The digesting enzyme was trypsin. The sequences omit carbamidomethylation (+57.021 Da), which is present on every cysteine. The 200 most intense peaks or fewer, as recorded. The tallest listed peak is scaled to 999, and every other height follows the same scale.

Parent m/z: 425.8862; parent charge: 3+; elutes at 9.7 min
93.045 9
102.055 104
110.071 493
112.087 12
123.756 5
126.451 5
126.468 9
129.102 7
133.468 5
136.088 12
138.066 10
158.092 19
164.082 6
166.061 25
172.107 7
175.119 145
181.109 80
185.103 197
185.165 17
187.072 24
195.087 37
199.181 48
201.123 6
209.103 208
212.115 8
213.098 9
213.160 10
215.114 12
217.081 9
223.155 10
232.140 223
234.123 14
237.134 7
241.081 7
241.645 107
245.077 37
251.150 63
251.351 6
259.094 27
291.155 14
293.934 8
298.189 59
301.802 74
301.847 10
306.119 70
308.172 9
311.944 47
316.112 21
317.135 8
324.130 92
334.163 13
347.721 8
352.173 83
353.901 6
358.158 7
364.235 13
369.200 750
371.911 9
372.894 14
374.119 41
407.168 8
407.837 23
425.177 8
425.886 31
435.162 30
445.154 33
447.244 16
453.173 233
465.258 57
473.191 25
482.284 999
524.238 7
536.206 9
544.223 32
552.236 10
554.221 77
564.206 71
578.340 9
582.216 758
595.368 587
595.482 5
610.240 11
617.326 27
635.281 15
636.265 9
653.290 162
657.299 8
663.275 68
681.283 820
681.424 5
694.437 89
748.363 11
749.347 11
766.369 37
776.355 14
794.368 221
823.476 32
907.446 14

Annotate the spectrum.
| m/z | ion |
|---|---|
| 175.119 | y1 |
| 232.140 | y2 |
| 369.200 | y3 |
| 185.103 | y3^2 |
| 482.284 | y4 |
| 241.645 | y4^2 |
| 595.368 | y5 |
| 298.189 | y5^2 |
| 694.437 | y6 |
| 347.721 | y6^2 |
| 823.476 | y7 |
| 209.103 | b2 |
| 324.130 | b3 |
| 453.173 | b4 |
| 582.216 | b5 |
| 681.283 | b6 |
| 794.368 | b7 |
| 907.446 | b8 |
| 158.092 | y1-NH3 |
| 215.114 | y2-NH3 |
| 352.173 | y3-NH3 |
| 465.258 | y4-NH3 |
| 578.340 | y5-NH3 |
| 306.119 | b3-H2O |
| 435.162 | b4-H2O |
| 564.206 | b5-H2O |
| 663.275 | b6-H2O |
| 776.355 | b7-H2O |
| 181.109 | a2 |
| 425.177 | a4 |
| 554.221 | a5 |
| 653.290 | a6 |
| 766.369 | a7 |
| 425.886 | precursor^3 |
| 185.165 | internal-VI-CO |
| 187.072 | internal-AD |
| 195.087 | internal-HG |
| 213.160 | internal-VI |
| 217.081 | internal-DE-CO |
| 223.155 | internal-IH-CO |
| 241.081 | internal-EE-H2O |
| 245.077 | internal-DE |
| 251.150 | internal-IH |
| 259.094 | internal-EE |
| 308.172 | internal-IHG |
| 316.112 | internal-ADE |
| 364.235 | internal-IIH |
| 374.119 | internal-DEE |
| 445.154 | internal-ADEE |
| 473.191 | internal-DEEV |
| 102.055 | immonium E |
| 110.071 | immonium H |
| 112.087 | immonium R-NH3 |

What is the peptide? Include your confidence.
HADEEVIIHGR, 99%

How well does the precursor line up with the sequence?
Taking 425.8862 as the calculated m/z, the error equals 0.0 ppm.

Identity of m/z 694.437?
The peak at m/z 694.437 is y6: the last 6 residues (VIIHGR), charge 1+.

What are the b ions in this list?
b2, b3, b4, b5, b6, b7 and b8.

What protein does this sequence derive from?
Lysyl-tRNA synthetase (SMACR_00209, A0A8S9A8Y3), residues 76 to 86.